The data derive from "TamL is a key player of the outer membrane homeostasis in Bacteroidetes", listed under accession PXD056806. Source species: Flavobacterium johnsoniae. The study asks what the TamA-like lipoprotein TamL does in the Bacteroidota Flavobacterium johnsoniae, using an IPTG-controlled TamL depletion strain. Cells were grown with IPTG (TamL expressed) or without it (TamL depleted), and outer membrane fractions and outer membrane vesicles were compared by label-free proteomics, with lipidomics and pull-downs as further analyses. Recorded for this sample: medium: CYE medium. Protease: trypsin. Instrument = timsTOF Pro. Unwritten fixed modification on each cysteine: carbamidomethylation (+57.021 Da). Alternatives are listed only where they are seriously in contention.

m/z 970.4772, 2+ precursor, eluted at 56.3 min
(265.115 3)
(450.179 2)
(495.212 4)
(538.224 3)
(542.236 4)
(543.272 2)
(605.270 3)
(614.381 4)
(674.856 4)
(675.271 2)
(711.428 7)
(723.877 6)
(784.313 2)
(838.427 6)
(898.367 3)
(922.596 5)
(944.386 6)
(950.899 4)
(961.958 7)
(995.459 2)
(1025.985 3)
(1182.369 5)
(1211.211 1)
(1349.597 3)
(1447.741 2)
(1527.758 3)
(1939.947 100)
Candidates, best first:
1. TYETPGFDNGFPPKEIK, 90%
Precursor error: +1.8 ppm
Cleavages seen: 5 of 16
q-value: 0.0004
From protein: Lipoprotein (SAMN05444388_101765, A0A1M5H9Y4)
Protein positions: 113-129
Observed mass: 1938.940 Da
Order not fixed by the main ion series: T1-Y2, E3-T4, G6-F11, P13-K17
Peaks accounted for:
(265.115 3) [b2]
(450.179 2) [?]
(495.212 4) [b4]
(538.224 3) [?]
(542.236 4) [?]
(543.272 2) [?]
(605.270 3) [?]
(614.381 4) [y5]
(674.856 4) [y12++]
(675.271 2) [?]
(711.428 7) [y6]
(723.877 6) [?]
(784.313 2) [?]
(838.427 6) [y15++]
(898.367 3) [?]
(922.596 5) [?]
(944.386 6) [?]
(950.899 4) [?]
(961.958 7) [p-NH3++]
(995.459 2) [?]
(1025.985 3) [?]
(1182.369 5) [?]
(1211.211 1) [?]
(1349.597 3) [?]
(1447.741 2) [?]
(1527.758 3) [?]
(1939.947 100) [p]